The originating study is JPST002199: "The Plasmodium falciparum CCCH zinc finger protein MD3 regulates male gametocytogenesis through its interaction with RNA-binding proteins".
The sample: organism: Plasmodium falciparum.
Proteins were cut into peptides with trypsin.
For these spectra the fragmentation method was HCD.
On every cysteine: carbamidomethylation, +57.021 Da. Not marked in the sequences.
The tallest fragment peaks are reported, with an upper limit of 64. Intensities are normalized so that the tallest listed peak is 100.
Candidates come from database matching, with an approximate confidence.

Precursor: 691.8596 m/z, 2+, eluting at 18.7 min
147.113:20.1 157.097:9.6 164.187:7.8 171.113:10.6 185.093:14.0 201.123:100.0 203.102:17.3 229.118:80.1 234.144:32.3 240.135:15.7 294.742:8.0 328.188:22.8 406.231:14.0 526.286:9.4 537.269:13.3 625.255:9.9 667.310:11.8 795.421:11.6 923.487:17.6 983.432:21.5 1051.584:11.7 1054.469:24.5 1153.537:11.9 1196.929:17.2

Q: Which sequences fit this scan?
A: {"TTEKQEFITASK": "99%"}

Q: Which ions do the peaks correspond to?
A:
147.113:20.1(y(1)) 157.097:9.6(n/a) 164.187:7.8(n/a) 171.113:10.6(n/a) 185.093:14.0(b(2)-18) 201.123:100.0(n/a) 203.102:17.3(b(2)) 229.118:80.1(n/a) 234.144:32.3(y(2)) 240.135:15.7(n/a) 294.742:8.0(n/a) 328.188:22.8(n/a) 406.231:14.0(y(4)) 526.286:9.4(y(9)^2) 537.269:13.3(n/a) 625.255:9.9(n/a) 667.310:11.8(n/a) 795.421:11.6(y(7)) 923.487:17.6(y(8)) 983.432:21.5(n/a) 1051.584:11.7(y(9)) 1054.469:24.5(n/a) 1153.537:11.9(n/a) 1196.929:17.2(n/a)